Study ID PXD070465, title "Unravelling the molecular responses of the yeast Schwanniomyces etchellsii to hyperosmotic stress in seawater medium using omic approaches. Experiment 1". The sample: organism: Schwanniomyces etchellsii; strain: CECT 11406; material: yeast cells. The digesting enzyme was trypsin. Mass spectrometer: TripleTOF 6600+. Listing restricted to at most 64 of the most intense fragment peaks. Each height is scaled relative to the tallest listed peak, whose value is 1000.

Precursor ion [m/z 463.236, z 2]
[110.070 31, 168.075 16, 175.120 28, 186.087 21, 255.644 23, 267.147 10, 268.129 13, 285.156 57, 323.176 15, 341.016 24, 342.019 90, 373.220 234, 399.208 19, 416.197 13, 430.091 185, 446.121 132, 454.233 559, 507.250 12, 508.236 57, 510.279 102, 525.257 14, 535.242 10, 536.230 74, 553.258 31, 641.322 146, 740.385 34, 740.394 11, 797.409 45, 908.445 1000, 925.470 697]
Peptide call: QGVMHPTR
Assignment confidence: very strong
Competing matches: none
Modifications: none
Bond coverage: 6 of 7
Ions assigned: 175.120 (y1 +R), 373.220 (y3 +PT), 510.279 (y4 +H), 255.644 (y4++), 641.322 (y5 +M), 740.385 (y6 +V), 797.409 (y7 +G), 399.208 (y7++), 186.087 (b2 +QG), 285.156 (b3 +V), 416.197 (b4 +M), 553.258 (b5 +H), 168.075 (b2-H2O), 267.147 (b3-H2O), 268.129 (b3-NH3), 535.242 (b5-H2O), 536.230 (b5-NH3), 525.257 (a5), 454.233 (parent-H2O++), 925.470 (parent), 110.070 (imm. H)